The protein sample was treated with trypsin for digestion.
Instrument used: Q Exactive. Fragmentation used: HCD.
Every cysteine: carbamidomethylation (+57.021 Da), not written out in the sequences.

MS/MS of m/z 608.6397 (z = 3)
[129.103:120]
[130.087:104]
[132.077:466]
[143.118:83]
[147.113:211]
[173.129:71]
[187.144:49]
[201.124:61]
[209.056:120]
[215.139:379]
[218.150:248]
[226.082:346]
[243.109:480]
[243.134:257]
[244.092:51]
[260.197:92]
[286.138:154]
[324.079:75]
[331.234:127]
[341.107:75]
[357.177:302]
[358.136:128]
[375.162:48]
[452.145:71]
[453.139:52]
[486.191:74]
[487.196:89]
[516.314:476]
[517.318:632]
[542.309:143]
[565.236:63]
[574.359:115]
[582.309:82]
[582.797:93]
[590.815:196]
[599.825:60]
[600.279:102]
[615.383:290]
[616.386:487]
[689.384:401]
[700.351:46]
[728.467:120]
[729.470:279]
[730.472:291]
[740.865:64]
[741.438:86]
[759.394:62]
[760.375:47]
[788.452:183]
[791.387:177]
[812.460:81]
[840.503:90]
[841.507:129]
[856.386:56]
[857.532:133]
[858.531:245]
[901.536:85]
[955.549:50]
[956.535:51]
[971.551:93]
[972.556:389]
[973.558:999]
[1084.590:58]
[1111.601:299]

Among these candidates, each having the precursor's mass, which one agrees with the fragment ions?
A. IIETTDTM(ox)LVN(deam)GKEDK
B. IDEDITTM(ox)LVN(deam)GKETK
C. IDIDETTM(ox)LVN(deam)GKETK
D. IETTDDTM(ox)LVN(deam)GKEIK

Option D: IETTDDTM(ox)LVN(deam)GKEIK. Matching the b and y ions to the spectrum gives 1 for A, 1 for B, 1 for C and 9 for D.

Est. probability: 99%
Annotated peaks: 147.113 y1, 260.197 y2, 574.359 y5, 689.384 y6, 788.452 y7, 901.536 y8, 740.865 y13 2+, 791.387 y14 2+, 243.134 b2, 129.103 y1-H2O, 130.087 y1-NH3, 759.394 y14-CH4SO 2+, 215.139 a2